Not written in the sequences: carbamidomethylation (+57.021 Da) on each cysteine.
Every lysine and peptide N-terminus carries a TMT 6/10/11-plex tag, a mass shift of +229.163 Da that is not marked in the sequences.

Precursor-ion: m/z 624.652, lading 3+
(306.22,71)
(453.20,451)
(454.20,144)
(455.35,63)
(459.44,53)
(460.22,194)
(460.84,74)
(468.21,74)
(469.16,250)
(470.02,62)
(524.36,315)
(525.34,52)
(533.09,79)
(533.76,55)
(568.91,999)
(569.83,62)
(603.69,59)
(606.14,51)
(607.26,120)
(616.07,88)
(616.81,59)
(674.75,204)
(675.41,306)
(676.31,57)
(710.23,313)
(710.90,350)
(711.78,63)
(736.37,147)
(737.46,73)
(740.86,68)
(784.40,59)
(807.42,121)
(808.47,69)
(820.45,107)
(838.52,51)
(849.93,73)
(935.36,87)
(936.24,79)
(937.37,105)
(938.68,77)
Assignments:
ion	m/z
y2	306.22
y3	453.20
y6	736.37
y7	807.42
y8	935.36
y8(2+)	468.21
b6	937.37
b6(2+)	469.16
b8(2+)	568.91
b10(2+)	674.75
b11(2+)	710.23
y4 or b7-H2O(2+)	524.36
y3 isotope	454.20
y6 isotope	737.46
y7 isotope	808.47
First choice: CTMESVQALVAFMR
Assignment confidence: very high, 99%
Mods: only the fixed ones | Monoisotopic mass: 1870.9306 Da | Intensity explained: 59% | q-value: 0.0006 | Measured neutral mass: 1870.934 Da | Specificity: one end was not made by the enzyme | Residues the ladder does not order: C1-V6, L9-V10, M13-R14

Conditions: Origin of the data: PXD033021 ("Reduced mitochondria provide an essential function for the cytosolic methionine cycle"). Source organism: Paratrimastix pyriformis. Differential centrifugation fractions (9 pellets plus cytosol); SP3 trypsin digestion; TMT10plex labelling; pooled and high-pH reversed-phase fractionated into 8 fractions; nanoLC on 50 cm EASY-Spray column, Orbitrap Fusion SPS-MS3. Recorded for this sample: material: cells; tmt channels: differential centrifugation subcellular fractions (LOPIT). Digestion was done with trypsin. Measured on Orbitrap Fusion (CID). Fragment tolerance: 0.5 m/z.